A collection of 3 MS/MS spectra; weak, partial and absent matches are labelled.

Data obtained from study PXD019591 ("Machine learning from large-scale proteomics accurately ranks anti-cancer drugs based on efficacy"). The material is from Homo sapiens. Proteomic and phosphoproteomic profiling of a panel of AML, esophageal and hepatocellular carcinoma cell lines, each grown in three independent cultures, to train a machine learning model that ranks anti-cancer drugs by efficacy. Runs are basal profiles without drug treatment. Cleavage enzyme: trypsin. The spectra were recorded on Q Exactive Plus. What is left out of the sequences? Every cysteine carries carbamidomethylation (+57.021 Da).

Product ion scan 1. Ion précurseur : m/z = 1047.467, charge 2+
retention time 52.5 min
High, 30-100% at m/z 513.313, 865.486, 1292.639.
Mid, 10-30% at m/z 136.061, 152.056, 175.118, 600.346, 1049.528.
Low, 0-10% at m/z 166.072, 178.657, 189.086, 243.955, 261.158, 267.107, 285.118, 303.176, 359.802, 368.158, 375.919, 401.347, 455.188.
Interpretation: NSTGGTSVGWDS[Phospho]PPASPLQR 90%
Intensity explained: 79% | Observed mass: 2092.919 Da
Peak identities:
ion	m/z
y8	865.486
y4	513.313
y12-98	1292.639
y10-98	1049.528
y5	600.346
y1	175.118
y2	303.176
b3-18	285.118
internal ST	189.086

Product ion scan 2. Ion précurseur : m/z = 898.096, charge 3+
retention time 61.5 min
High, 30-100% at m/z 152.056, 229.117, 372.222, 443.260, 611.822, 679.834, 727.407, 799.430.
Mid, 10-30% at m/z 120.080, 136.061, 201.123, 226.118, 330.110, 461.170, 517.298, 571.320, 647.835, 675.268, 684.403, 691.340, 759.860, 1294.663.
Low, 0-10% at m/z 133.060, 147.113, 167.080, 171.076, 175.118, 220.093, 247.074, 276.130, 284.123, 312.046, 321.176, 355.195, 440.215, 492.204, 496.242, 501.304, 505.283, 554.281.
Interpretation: VEVTS[Phospho]PNLDVSLPSM[Oxidation]EVDIQAPGAK 65%; VEVTSPNLDVS[Phospho]LPSM[Oxidation]EVDIQAPGAK 10%; VEVT[Phospho]SPNLDVSLPSM[Oxidation]EVDIQAPGAK 10%
Observed mass: 2691.266 Da
Peak identities (best match):
ion	m/z
y4	372.222
y13^2	679.834
y8	799.430
b2	229.117
y5	443.260
y6	571.320
internal PSM[Oxidation]E	461.170
y13-64^2	647.835
y7	684.403
a2	201.123
y13-64	1294.663
b6-18	675.268
internal APG	226.118
internal PNLD	440.215
y1	147.113
y4-17	355.195

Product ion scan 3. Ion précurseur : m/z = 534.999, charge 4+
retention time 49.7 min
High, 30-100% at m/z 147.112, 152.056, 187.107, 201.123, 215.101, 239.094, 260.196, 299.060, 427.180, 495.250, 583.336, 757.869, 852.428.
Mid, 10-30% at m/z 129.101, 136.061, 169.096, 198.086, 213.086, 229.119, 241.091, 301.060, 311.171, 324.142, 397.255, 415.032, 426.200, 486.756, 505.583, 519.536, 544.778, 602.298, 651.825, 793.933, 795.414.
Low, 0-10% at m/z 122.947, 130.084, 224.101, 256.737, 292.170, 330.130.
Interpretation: VDINT[Phospho]PDVDVHGPDWHLK 99%
Intensity explained: 70% | Observed mass: 2135.967 Da
Peak identities:
ion	m/z
y7	852.428
internal DI-28	201.123
y8^2	495.250
y13^2	757.869
b2	215.101
y4	583.336
y2	260.196
y1	147.112
a2	187.107
internal PDVD	427.180
y11^2	651.825
y6	795.414
y10^2	602.298
y9^2	544.778
y1-18	129.101
y3	397.255
internal DI	229.119
y13^3	505.583
internal WH	324.142
internal PD	213.086
y4^2	292.170
internal DVD	330.130
y1-17	130.084